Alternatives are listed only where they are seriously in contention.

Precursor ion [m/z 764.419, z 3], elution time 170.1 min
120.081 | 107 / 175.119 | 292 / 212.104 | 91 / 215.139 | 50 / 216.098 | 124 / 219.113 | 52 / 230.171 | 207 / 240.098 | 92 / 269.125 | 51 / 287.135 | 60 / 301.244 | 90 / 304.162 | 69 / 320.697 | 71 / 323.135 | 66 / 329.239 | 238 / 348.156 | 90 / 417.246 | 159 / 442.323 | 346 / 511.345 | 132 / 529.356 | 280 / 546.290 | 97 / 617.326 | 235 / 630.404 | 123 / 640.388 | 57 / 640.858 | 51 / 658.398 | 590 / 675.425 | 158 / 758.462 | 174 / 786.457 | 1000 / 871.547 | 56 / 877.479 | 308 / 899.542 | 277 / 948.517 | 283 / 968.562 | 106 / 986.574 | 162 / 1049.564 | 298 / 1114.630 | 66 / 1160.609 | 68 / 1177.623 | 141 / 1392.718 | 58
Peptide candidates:
1. [TMT6plex]-VLSEQLSQQTALFAEIER | 0.99
Modified residues: a TMT 6/10/11-plex tag on the N-terminus
Formula: C98[13C]4H168N25[15N]O33
Explained intensity: 90%
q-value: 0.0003
From protein: Microtubule-actin cross-linking factor 1, isoforms 1/2/3/4/5 (MACF1, Q9UPN3)
Protein's organism: Homo sapiens
Precursor neutral mass: 2290.235 Da
Fragment assignments: [(120.081, "Imm-F"), (175.119, "y1"), (216.098, "SQ internal"), (219.113, "FA internal"), (230.171, "whole tag"), (287.135, "y2-NH3"), (301.244, "a1"), (304.162, "y2"), (329.239, "b1"), (348.156, "FAE internal"), (417.246, "y3"), (442.323, "b2"), (511.345, "b3-H2O"), (529.356, "b3"), (546.290, "y4"), (617.326, "y5"), (630.404, "a4"), (640.388, "b4-H2O"), (658.398, "b4"), (758.462, "a5"), (786.457, "b5"), (871.547, "a6"), (877.479, "y7"), (899.542, "b6"), (948.517, "y8"), (968.562, "b7-H2O"), (986.574, "b7"), (1049.564, "y9"), (1114.630, "b8"), (1177.623, "y10"), (1392.718, "y12")]

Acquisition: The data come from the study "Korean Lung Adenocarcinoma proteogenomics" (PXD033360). The sample analysed here came from Homo sapiens. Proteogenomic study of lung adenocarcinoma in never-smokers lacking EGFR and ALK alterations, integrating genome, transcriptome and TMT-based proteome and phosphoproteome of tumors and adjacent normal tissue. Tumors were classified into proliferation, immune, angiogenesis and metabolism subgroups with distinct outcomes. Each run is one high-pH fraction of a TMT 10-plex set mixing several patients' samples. The sample: material: lung tissue; clinical group: never-smoker lung adenocarcinoma without EGFR or ALK alteration; extract: tryptic peptides, high-pH reversed-phase fraction, global proteome; fraction: 20. Peptides were produced with trypsin as the protease. The instrument was Q Exactive, and the fragmentation method was HCD.